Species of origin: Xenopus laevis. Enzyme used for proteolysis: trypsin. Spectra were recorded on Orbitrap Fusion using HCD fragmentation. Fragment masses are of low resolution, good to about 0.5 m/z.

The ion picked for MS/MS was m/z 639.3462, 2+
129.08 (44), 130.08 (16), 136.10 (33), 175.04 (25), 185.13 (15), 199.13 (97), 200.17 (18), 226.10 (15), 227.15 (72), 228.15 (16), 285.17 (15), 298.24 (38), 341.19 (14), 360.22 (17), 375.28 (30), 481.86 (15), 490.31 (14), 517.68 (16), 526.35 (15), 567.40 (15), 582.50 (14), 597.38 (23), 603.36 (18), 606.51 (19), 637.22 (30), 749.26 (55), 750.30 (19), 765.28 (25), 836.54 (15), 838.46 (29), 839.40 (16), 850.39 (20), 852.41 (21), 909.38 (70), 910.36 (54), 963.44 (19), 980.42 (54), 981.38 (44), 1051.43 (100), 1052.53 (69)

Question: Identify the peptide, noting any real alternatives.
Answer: LLAAGSQFDTVR, probability 0.99

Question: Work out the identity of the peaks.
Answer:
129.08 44 ?
130.08 16 ?
136.10 33 ?
175.04 25 y1
185.13 15 ?
199.13 97 a2
200.17 18 ?
226.10 15 ?
227.15 72 b2
228.15 16 ?
285.17 15 ?
298.24 38 b3
341.19 14 a4
360.22 17 ?
375.28 30 y3
481.86 15 y9-18^2+
490.31 14 y4
517.68 16 ?
526.35 15 y10^2+
567.40 15 ?
582.50 14 ?
597.38 23 ?
603.36 18 ?
606.51 19 ?
637.22 30 y5
749.26 55 ?
750.30 19 ?
765.28 25 y6
836.54 15 ?
838.46 29 ?
839.40 16 ?
850.39 20 ?
852.41 21 y7
909.38 70 y8
910.36 54 ?
963.44 19 y9-17
980.42 54 y9
981.38 44 ?
1051.43 100 y10
1052.53 69 y10 M+1